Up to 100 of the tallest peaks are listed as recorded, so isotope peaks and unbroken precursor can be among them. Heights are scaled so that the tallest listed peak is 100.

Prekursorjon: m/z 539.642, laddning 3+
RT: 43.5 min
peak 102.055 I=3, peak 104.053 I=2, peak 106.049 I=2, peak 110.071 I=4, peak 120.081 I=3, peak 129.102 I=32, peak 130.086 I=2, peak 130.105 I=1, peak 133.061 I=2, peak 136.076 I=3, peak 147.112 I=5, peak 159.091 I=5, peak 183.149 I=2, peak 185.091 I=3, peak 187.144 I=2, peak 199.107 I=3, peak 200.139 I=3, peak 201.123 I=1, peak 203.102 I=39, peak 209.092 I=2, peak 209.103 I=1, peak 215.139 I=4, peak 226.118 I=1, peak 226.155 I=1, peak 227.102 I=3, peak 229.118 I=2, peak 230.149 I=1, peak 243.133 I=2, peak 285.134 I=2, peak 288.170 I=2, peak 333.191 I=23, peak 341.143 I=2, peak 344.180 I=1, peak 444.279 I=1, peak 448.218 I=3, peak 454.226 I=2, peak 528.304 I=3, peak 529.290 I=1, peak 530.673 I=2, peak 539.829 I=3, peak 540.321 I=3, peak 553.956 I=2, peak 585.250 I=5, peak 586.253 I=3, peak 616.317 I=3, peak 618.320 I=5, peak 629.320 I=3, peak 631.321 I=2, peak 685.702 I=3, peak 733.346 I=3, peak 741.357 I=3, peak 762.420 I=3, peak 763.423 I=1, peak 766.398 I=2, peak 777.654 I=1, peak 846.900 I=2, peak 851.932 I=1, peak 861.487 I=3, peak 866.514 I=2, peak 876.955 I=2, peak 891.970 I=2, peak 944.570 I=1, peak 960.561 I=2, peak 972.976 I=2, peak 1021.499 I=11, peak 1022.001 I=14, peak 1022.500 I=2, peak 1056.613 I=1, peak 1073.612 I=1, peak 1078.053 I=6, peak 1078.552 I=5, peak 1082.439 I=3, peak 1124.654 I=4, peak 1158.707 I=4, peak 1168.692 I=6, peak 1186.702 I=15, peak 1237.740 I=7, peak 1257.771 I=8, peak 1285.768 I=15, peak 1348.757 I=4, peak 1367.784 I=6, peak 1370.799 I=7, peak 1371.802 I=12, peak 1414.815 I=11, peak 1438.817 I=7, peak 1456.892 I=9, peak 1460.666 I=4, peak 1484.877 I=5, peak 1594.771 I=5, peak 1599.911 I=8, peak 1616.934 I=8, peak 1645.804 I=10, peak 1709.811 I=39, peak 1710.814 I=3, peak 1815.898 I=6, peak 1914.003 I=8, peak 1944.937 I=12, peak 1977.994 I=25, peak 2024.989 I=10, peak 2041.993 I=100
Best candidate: KTLTGKTITLEVEPS
ID confidence: secure
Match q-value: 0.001
Stretches of unproven order: K1-T2, L3-T4, G5-T9, L10-E11
Fragment matches:
mz,ion
203.102,y2
1285.768,b12
1186.702,b11
1414.815,b13
1257.771,a12
1168.692,b11-H2O
1158.707,a11
102.055,imm(E)
185.091,y2-H2O
106.049,y1
230.149,b2
444.279,b4
944.570,b9
Apparently also in the isolation window: LPENLKHLKDSM[Oxidation]DGLDWK (4+), giving y1 147.112, y2 333.191, y3 448.218, b4 454.226, y5 618.320, y6 733.346, y9 1082.439, y15 1815.898, y16 1944.937, y17 2041.993

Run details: Organism of origin: Bos taurus. No protease was added before measurement.